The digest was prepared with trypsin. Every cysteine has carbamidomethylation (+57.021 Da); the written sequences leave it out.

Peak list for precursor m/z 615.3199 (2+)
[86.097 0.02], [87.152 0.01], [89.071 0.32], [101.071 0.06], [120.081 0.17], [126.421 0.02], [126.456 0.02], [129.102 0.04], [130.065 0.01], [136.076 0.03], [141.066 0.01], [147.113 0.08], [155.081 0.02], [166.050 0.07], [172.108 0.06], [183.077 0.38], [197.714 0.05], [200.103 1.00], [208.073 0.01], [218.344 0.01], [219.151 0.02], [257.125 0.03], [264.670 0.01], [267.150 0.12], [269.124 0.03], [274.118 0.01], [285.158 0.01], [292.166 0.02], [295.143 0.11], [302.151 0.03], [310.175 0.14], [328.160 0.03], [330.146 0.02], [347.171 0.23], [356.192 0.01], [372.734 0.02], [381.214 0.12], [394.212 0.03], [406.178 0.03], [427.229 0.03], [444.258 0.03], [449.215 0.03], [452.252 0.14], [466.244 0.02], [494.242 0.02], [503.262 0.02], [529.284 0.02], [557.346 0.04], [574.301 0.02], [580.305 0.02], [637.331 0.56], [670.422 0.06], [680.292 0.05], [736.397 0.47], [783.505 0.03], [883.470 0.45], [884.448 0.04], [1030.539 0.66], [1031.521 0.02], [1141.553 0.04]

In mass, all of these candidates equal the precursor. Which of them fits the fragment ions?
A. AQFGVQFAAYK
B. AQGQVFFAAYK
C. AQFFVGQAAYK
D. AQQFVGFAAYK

C, that is, AQFFVGQAAYK.

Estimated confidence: 0.99
Marked peaks: 101.071 immonium Q | 120.081 immonium F | 129.102 y1-H2O | 136.076 immonium Y | 147.113 y1 | 172.108 a2 | 183.077 b2-NH3 | 200.103 b2 | 257.125 int GQA | 267.150 int FF-CO | 285.158 int VGQ | 292.166 y2-H2O | 295.143 int FF | 310.175 y2 | 328.160 int GQAA | 330.146 b3-NH3 | 347.171 b3 | 356.192 int VGQA | 381.214 y3 | 394.212 int FFV | 452.252 y4 | 466.244 a4 | 494.242 b4 | 580.305 y5 | 637.331 y6 | 736.397 y7 | 883.470 y8 | 1030.539 y9 | 1141.553 y10-NH3